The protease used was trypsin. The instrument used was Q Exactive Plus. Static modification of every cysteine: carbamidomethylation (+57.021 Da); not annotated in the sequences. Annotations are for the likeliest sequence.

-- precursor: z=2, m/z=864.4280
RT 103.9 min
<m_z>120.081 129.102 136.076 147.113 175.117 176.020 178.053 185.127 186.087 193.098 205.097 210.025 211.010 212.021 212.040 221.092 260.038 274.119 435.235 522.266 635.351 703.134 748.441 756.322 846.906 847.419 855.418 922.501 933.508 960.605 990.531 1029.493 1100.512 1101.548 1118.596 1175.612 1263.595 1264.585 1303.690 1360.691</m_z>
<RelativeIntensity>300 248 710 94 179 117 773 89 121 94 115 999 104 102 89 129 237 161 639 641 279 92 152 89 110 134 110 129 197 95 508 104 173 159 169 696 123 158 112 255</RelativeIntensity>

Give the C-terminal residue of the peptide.
Arginine (R).

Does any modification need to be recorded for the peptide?
No modifications to list.

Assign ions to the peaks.
120.081 imm(F), 136.076 imm(Y), 175.117 y1, 186.087 GQ internal, 193.098 GY-CO internal, 205.097 b2, 221.092 GY internal, 435.235 y3, 522.266 y4, 635.351 y5, 748.441 y6, 855.418 prec-H2O++, 933.508 y8, 990.531 y9, 1118.596 y10, 1175.612 y11, 1303.690 y12, 1360.691 y13

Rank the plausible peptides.
FGYGQGQGGQLLSPYR, probability 99%

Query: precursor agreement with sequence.
With a calculated m/z of 864.4286, the error comes to -0.7 ppm.